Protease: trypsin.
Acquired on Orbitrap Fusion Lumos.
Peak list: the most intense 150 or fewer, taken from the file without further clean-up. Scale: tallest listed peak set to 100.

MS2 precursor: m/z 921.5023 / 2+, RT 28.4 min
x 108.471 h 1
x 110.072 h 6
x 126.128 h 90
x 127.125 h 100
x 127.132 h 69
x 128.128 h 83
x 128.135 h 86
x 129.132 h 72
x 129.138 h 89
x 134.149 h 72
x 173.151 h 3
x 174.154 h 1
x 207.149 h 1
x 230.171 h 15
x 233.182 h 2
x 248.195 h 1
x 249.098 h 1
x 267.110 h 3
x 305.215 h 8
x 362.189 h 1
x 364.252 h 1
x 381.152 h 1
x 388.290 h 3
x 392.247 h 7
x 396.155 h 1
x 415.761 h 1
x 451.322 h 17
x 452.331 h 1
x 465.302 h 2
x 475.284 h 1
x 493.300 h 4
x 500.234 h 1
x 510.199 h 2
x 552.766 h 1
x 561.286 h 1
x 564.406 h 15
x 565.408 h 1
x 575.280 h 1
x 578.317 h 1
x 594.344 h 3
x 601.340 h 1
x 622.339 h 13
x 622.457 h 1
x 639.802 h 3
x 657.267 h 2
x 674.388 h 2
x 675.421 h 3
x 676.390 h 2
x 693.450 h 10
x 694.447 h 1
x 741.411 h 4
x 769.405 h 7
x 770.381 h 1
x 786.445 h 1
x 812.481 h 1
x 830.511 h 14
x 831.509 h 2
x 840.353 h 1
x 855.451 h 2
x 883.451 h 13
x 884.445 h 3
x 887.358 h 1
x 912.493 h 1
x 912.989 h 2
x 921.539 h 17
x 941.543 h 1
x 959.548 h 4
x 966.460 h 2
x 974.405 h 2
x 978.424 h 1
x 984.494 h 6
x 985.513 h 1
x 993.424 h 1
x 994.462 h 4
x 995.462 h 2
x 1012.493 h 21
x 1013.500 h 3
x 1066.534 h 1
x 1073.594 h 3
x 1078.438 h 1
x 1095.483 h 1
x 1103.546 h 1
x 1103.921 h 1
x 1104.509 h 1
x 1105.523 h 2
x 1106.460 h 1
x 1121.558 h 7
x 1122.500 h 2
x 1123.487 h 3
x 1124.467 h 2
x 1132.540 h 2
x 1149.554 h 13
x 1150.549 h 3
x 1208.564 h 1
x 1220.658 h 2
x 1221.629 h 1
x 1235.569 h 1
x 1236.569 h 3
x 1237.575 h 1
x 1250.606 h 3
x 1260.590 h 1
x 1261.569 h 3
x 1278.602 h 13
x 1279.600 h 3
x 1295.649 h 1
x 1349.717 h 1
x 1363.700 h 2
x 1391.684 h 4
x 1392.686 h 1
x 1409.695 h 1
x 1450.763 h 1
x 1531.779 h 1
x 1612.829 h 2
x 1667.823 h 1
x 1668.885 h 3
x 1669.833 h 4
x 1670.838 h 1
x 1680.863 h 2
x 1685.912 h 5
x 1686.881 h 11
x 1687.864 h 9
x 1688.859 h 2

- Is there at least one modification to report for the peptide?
  Yes, it has a TMTpro tag on the N-terminus and a TMTpro tag on K10.

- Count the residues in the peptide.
  Peptide length = 10 residues.

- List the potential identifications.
  [+304.2071]-STEFNEHELK[+304.2071]
Match probability: 0.99

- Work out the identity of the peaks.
  - reporter, 127.125
- reporter, 126.128
- reporter, 129.138
- reporter, 128.135
- reporter, 128.128
- reporter, 129.132
- reporter, 134.149
- reporter, 127.132
- b6+, 1012.493
- y1+, 451.322
- y2+, 564.406
- y4+, 830.511
- b3+, 622.339
- b8+, 1278.602
- b5+, 883.451
- b7+, 1149.554
- y3+, 693.450
- cleaved tag, 305.215
- b4+, 769.405
- a7+, 1121.558
- b1+, 392.247
- immonium H, 110.072
- a6+, 984.494
- b9+, 1391.684
- y5+, 959.548
- a4+, 741.411
- b2+, 493.300
- b8+ isotope, 1279.600
- a3+, 594.344
- y6+, 1073.594
- b6+ isotope, 1013.500
- int EH, 267.110
- b7+ isotope, 1150.549
- a8+, 1250.606
- b8-NH3+, 1261.569
- b8++, 639.802
- int NEHE, 510.199
- precursor-NH3++, 912.989
- y7+, 1220.658
- a5+, 855.451
- a2+, 465.302
- y4+ isotope, 831.509
- b7-NH3+, 1132.540
- b7++, 575.280
- y9+, 1450.763
- b8-H2O+, 1260.590
- precursor-H2O++, 912.493
- y3+ isotope, 694.447
- y5-H2O+, 941.543
- b9+ isotope, 1392.686
- y8+, 1349.717
- int EH-H2O, 249.098
- a1+, 364.252
- y2+ isotope, 565.408
- int EHE, 396.155
- int NEH, 381.152
- b2-H2O+, 475.284